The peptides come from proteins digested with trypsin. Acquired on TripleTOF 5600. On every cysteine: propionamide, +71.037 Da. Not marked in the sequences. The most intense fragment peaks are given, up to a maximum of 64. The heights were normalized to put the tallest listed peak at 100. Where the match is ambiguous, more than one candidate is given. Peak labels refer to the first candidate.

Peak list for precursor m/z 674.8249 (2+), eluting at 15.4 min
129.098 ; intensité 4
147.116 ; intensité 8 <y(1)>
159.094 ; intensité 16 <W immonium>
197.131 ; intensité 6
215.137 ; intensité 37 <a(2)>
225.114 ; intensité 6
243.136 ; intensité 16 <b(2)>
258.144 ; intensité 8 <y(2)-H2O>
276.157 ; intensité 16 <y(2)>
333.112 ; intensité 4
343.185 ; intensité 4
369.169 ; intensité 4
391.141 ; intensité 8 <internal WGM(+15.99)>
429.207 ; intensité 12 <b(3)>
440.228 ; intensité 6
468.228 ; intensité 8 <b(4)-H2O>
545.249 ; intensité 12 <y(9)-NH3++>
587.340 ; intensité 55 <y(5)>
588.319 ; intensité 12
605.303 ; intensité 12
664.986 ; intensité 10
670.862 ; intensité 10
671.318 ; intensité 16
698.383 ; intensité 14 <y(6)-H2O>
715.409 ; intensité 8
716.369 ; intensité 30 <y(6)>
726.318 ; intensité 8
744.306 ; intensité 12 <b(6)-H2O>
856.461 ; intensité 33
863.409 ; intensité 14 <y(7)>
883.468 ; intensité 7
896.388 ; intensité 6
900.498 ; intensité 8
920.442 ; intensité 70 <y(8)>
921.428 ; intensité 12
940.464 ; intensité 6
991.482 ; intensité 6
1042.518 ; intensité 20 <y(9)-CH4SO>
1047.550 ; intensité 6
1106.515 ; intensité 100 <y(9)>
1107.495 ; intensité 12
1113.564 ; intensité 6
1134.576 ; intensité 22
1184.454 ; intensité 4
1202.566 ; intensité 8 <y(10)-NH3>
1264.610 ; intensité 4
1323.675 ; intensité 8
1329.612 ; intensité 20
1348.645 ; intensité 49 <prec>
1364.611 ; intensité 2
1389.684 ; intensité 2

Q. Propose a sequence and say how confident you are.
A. EIWGM(+15.99)EPTLEK - secure

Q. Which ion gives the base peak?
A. The peak at m/z 1106.515 is assigned to y(9), which represents the last 9 residues (WGMEPTLEK), charge 1+.

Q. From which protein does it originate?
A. Alpha-1,4 glucan phosphorylase (A0A8C4DXV1), residues 828 to 838 (other genes whose proteins hold it: 8).

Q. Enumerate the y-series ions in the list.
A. y1, y2, y5, y6, y7, y8 and y9.

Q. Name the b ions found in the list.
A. b2 and b3.